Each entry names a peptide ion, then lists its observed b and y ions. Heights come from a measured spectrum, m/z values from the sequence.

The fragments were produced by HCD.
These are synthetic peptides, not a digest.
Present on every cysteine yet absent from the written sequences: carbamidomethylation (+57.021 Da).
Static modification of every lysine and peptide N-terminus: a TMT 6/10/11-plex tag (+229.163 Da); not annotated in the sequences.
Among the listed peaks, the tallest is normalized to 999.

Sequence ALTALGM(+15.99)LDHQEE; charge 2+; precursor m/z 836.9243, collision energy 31
148.06 267 y(1)
277.10 23 y(2)
301.21 593 b(1)
405.16 290 y(3)
414.29 523 b(2)
515.34 407 b(3)
542.22 871 y(4)
586.38 662 b(4)
634.85 825 b(10)++
657.25 244 y(5)
698.88 999 b(11)++
756.48 534 b(6)
763.40 662 b(12)++
903.52 221 b(7)
917.37 12 y(7)
974.39 70 y(8)
1016.60 128 b(8)
1087.47 35 y(9)
1131.63 360 b(9)
1158.51 23 y(10)
1259.56 35 y(11)
1268.69 46 b(10)

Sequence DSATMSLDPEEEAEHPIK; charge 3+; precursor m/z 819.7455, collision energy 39
293.71 60 y(3)++
345.20 90 b(1)
362.24 60 y(4)++
376.28 340 y(1)
432.23 60 b(2)
462.28 10 y(6)++
489.36 140 y(2)
503.27 90 b(3)
526.80 10 y(7)++
586.41 999 y(3)
591.32 10 y(8)++
604.31 170 b(4)
704.37 50 y(10)++
723.47 70 y(4)
735.35 140 b(5)
822.39 200 b(6)
852.51 30 y(5)
923.55 40 y(6)
935.47 70 b(7)
1050.50 490 b(8)
1181.64 10 y(8)
1276.59 20 b(10)
1407.73 20 y(10)
1534.68 10 b(12)
1734.76 10 b(14)

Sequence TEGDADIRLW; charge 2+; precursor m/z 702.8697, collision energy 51
205.10 340 y(1)
318.18 100 y(2)
331.22 240 b(1)
460.26 190 b(2)
474.28 100 y(3)
517.28 110 b(3)
587.37 559 y(4)
632.31 999 b(4)
702.39 100 y(5)
703.35 110 b(5)
773.43 40 y(6)
818.37 619 b(6)

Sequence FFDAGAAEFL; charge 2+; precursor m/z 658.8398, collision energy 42
132.10 150 y(1)
279.17 220 y(2)
377.24 250 b(1)
524.31 120 b(2)
639.33 739 b(3)
710.37 190 b(4)
767.39 999 b(5)
838.43 699 b(6)
909.47 280 b(7)
1038.51 100 b(8)

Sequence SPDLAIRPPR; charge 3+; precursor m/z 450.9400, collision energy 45
175.12 420 y(1)
263.17 10 y(4)++
272.17 110 y(2)
317.20 440 b(1)
319.71 20 y(5)++
355.23 30 y(6)++
369.22 420 y(3)
411.77 230 y(7)++
469.28 20 y(8)++
491.80 10 b(7)++
517.81 60 y(9)++
525.33 20 y(4)
529.28 999 b(3)
638.41 20 y(5)
642.37 190 b(4)
709.45 20 y(6)
713.40 100 b(5)
822.53 10 y(7)
937.56 10 y(8)

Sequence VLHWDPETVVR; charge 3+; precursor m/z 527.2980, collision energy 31
175.12 60 y(1)
274.19 10 y(2)
290.19 190 b(3)++
329.24 70 b(1)
350.70 200 y(6)++
373.26 20 y(3)
383.23 90 b(4)++
440.75 989 b(5)++
442.32 310 b(2)
474.30 130 y(4)
489.27 20 b(6)++
553.80 20 b(7)++
579.38 430 b(3)
603.35 80 y(5)
700.40 999 y(6)
815.43 200 y(7)
880.49 100 b(5)
1001.51 70 y(8)